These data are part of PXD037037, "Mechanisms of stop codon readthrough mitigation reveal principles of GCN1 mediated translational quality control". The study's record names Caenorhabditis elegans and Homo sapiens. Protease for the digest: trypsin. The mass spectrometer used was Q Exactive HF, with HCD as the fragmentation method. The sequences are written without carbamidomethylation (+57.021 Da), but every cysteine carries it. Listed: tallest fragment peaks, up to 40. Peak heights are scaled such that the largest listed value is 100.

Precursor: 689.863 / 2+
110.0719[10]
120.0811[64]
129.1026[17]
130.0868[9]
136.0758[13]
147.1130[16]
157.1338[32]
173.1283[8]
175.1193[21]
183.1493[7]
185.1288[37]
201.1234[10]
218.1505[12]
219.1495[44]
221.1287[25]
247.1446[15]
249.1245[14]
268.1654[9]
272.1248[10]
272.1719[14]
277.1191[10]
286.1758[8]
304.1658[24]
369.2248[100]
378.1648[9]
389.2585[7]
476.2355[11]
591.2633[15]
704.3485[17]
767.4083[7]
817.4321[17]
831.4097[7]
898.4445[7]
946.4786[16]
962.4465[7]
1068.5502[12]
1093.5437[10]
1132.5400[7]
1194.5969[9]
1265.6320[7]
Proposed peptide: IATFELLDEEAK
Certainty: 99%
PTMs: none; Elemental formula: C62H99N13O22; Calculated monoisotopic mass: 1377.7028 Da; Share of listed intensity explained: 54%; Cleavages seen: 10 of 11; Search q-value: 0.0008; Protein match: FAD/NAD(P)-binding domain-containing protein (sqrd-1, O62133); Residues: 289-300; Organism: Caenorhabditis elegans; Residues whose order the peaks leave open: none
Marked peaks: 120.0811 is imm F, 129.1026 is y1-H2O, 130.0868 is y1-NH3, 147.1130 is y1, 157.1338 is a2, 185.1288 is b2, 201.1234 is y2-NH3, 218.1505 is y2, 221.1287 is internal TF-CO, 249.1245 is internal TF, 268.1654 is b3-H2O, 277.1191 is internal FE, 286.1758 is b3, 378.1648 is internal TFE, 476.2355 is y4, 591.2633 is y5, 704.3485 is y6, 817.4321 is y7, 946.4786 is y8, 1093.5437 is y9, 1194.5969 is y10, 1265.6320 is y11